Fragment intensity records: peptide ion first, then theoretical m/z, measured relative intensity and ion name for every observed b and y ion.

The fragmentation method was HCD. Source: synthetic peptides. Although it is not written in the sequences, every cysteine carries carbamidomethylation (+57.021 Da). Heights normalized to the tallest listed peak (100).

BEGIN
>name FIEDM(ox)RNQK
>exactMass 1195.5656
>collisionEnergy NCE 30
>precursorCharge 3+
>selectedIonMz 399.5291
|| ProductMz || I || Ion ||
|| 147.113 || 23 || y1 ||
|| 261.160 || 13 || b2 ||
|| 275.171 || 2 || y2 ||
|| 346.679 || 59 || y5++ ||
|| 389.214 || 5 || y3 ||
|| 390.202 || 1 || b3 ||
|| 404.193 || 28 || y6++ ||
|| 404.687 || 7 || b6++ ||
|| 468.714 || 100 || y7++ ||
|| 525.256 || 65 || y8++ ||
|| 545.315 || 6 || y4 ||
|| 692.351 || 8 || y5 ||
|| 807.378 || 15 || y6 ||
|| 936.420 || 11 || y7 ||
END

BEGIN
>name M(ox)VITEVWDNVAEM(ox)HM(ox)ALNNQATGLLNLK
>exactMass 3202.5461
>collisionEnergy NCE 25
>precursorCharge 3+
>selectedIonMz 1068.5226
|| ProductMz || I || Ion ||
|| 147.113 || 6 || y1 ||
|| 247.111 || 78 || b2 ||
|| 260.197 || 6 || y2 ||
|| 360.195 || 100 || b3 ||
|| 461.243 || 24 || b4 ||
|| 590.285 || 29 || b5 ||
|| 689.354 || 44 || b6 ||
|| 1000.998 || 22 || y18++ ||
|| 1107.554 || 15 || y20++ ||
|| 1165.067 || 52 || y21++ ||
|| 1203.571 || 9 || b10 ||
|| 1258.107 || 92 || y22++ ||
|| 1307.641 || 26 || y23++ ||
|| 1372.163 || 25 || y24++ ||
|| 1415.664 || 10 || b25++ ||
|| 1422.686 || 60 || y25++ ||
|| 1479.228 || 28 || y26++ ||
END

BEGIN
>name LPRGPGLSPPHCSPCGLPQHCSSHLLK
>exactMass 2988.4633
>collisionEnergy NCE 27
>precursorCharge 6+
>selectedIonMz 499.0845
|| ProductMz || I || Ion ||
|| 147.113 || 7 || y1 ||
|| 211.144 || 1 || b2 ||
|| 260.197 || 7 || y2 ||
|| 261.163 || 1 || b5++ ||
|| 289.674 || 5 || b6++ ||
|| 327.836 || 1 || y8+++ ||
|| 346.216 || 5 || b7++ ||
|| 370.545 || 2 || b11+++ ||
|| 373.281 || 3 || y3 ||
|| 389.732 || 12 || b8++ ||
|| 402.873 || 28 || y10+++ ||
|| 422.721 || 1 || y7++ ||
|| 423.889 || 1 || b12+++ ||
|| 438.259 || 1 || b9++ ||
|| 452.900 || 16 || b13+++ ||
|| 486.785 || 1 || b10++ ||
|| 491.250 || 23 || y8++ ||
|| 538.594 || 2 || b15+++ ||
|| 545.269 || 12 || y14+++ ||
|| 555.280 || 5 || y9++ ||
|| 557.601 || 3 || b16+++ ||
|| 574.280 || 3 || y15+++ ||
|| 578.341 || 16 || b6 ||
|| 595.296 || 6 || b17+++ ||
|| 603.806 || 100 || y10++ ||
|| 627.624 || 2 || y16+++ ||
|| 635.330 || 3 || b12++ ||
|| 660.348 || 2 || y11++ ||
|| 670.333 || 3 || b19+++ ||
|| 673.310 || 2 || y17+++ ||
|| 678.846 || 10 || b13++ ||
|| 684.404 || 3 || y6 ||
|| 688.859 || 10 || y12++ ||
|| 691.425 || 6 || b7 ||
|| 705.661 || 6 || y18+++ ||
|| 738.012 || 16 || y19+++ ||
|| 767.022 || 6 || y20+++ ||
|| 768.874 || 3 || y13++ ||
|| 769.363 || 2 || b21+++ ||
|| 778.457 || 4 || b8 ||
|| 817.401 || 6 || y14++ ||
|| 835.898 || 7 || b16++ ||
|| 844.435 || 5 || y7 ||
|| 981.493 || 5 || y8 ||
|| 1206.605 || 1 || y10 ||
END

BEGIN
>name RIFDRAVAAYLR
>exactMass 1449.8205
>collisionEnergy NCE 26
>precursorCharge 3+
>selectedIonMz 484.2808
|| ProductMz || I || Ion ||
|| 175.119 || 27 || y1 ||
|| 297.174 || 3 || y5++ ||
|| 344.698 || 26 || b5++ ||
|| 380.217 || 5 || b6++ ||
|| 429.751 || 3 || b7++ ||
|| 451.266 || 6 || y3 ||
|| 460.277 || 100 || y8++ ||
|| 465.269 || 20 || b8++ ||
|| 500.788 || 10 || b9++ ||
|| 522.303 || 12 || y4 ||
|| 532.288 || 50 || b4 ||
|| 582.320 || 39 || b10++ ||
|| 591.325 || 15 || y10++ ||
|| 593.341 || 25 || y5 ||
|| 638.862 || 50 || b11++ ||
|| 647.867 || 30 || y11++ ||
|| 692.409 || 9 || y6 ||
|| 763.446 || 14 || y7 ||
END

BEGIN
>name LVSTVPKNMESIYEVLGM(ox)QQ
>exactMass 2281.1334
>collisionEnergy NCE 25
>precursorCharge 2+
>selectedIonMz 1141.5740
|| ProductMz || I || Ion ||
|| 213.160 || 24 || b2 ||
|| 275.135 || 91 || y2 ||
|| 300.192 || 8 || b3 ||
|| 401.239 || 35 || b4 ||
|| 422.170 || 48 || y3 ||
|| 479.192 || 65 || y4 ||
|| 500.308 || 40 || b5 ||
|| 592.276 || 100 || y5 ||
|| 650.352 || 7 || b12++ ||
|| 691.344 || 44 || y6 ||
|| 731.884 || 20 || b13++ ||
|| 796.405 || 88 || b14++ ||
|| 820.387 || 20 || y7 ||
|| 839.499 || 7 || b8 ||
|| 845.940 || 32 || b15++ ||
|| 891.924 || 43 || y15++ ||
|| 902.482 || 19 || b16++ ||
|| 930.992 || 11 || b17++ ||
|| 970.539 || 16 || b9 ||
|| 983.450 || 34 || y8 ||
|| 1068.539 || 9 || b19++ ||
|| 1096.534 || 19 || y9 ||
|| 1099.582 || 28 || b10 ||
|| 1183.566 || 6 || y10 ||
|| 1186.614 || 13 || b11 ||
|| 1299.698 || 51 || b12 ||
|| 1462.761 || 19 || b13 ||
|| 1591.804 || 50 || b14 ||
|| 1690.872 || 64 || b15 ||
|| 1782.840 || 44 || y15 ||
|| 1803.956 || 69 || b16 ||
|| 1860.978 || 14 || b17 ||
END